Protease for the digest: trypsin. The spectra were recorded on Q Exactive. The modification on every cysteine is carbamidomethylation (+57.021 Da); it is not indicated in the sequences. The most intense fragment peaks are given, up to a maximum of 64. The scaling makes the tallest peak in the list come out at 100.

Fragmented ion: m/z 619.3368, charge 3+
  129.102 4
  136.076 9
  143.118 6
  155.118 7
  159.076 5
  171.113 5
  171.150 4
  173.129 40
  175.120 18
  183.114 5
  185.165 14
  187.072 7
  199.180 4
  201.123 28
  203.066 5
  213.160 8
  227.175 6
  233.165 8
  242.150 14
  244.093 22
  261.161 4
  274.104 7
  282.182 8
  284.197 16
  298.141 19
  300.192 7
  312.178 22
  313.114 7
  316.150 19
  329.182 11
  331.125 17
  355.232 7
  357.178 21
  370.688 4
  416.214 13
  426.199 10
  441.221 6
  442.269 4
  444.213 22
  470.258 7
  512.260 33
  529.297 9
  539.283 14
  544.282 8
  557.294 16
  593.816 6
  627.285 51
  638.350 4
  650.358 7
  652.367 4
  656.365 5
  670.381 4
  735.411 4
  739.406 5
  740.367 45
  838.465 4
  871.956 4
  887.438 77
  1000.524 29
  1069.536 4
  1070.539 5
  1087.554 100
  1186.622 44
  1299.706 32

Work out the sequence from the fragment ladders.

The precursor, m/z 619.3368 with charge state 3+, has neutral mass 1854.989 Da.

Beginning at water plus a proton (19.018), read the y ions from the C-terminus:
y1 175.120: +156.102 = R
y2 312.178: +137.058 = H
y3 441.221: +129.043 = E
y4 512.260: +71.039 = A
y5 627.285: +115.025 = D
y6 740.367: +113.082 = L/I
y7 887.438: +147.071 = F
y8 1000.524: +113.086 = L/I
y9 1087.554: +87.030 = S
y10 1186.622: +99.068 = V
y11 1299.706: +113.084 = L/I
End of the y ladder to MH+: 556.29 = a stretch that the mass alone does not identify

Stepping through the b ions from the N-terminus, beginning from a proton (1.007):
b2 201.123: +200.116 = a gap that could be L/I + S, or T + V
b3 316.150: +115.027 = D
b(n) 444.213: +128.063 = a gap that could be Q, or A + G
b(n) 557.294: +113.081 = L/I
b(n) 670.381: +113.087 = L/I

These steps get as far as [gap 200.116]D[gap 128.063]LLVSLFLDAEHR, leaving the gaps open. I and L are not distinguished.

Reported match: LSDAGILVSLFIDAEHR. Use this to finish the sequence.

LS accounts for the 200.116 gap (calc. 200.116).
AG accounts for the 128.063 gap (calc. 128.059).
The peptide's calculated mass is 1854.984 Da.

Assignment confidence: very strong
Identified fragments:
- 1087.554: y9
- 887.438: y7
- 627.285: y5
- 740.367: y6
- 1186.622: y10
- 173.129: a2
- 512.260: y4
- 1299.706: y11
- 1000.524: y8
- 201.123: b2
- 244.093: internal DAG
- 444.213: b5
- 312.178: y2
- 357.178: internal DAGI
- 298.141: b3-H2O
- 316.150: b3
- 175.120: y1
- 331.125: internal SDAG
- 557.294: b6
- 284.197: internal GIL
- 539.283: b6-H2O
- 242.150: internal AGI
- 185.165: internal LV-CO
- 416.214: a5
- 426.199: b5-H2O
- 529.297: a6
- 282.182: internal LVS-H2O
- 213.160: internal LV
- 544.282: y9 2+
- 233.165: internal LF-CO
- 300.192: internal LVS
- 187.072: internal DA
- 650.358: y11 2+
- 355.232: internal AGIL
- 274.104: internal SDA
- 227.175: internal IL
- 143.118: internal GI-CO
- 441.221: y3
- 593.816: y10 2+
- 203.066: internal SD
- 171.113: internal GI
- 159.076: internal DA-CO
- 1070.539: y9-H2O 13C
- 183.114: b2-H2O
- 1069.536: y9-H2O
- 670.381: b7
- 652.367: b7-H2O
- 370.688: y6 2+
- 871.956: y16 2+
- 735.411: y13 2+
- 261.161: internal LF
- 838.465: b9-H2O
- 199.180: internal IL-CO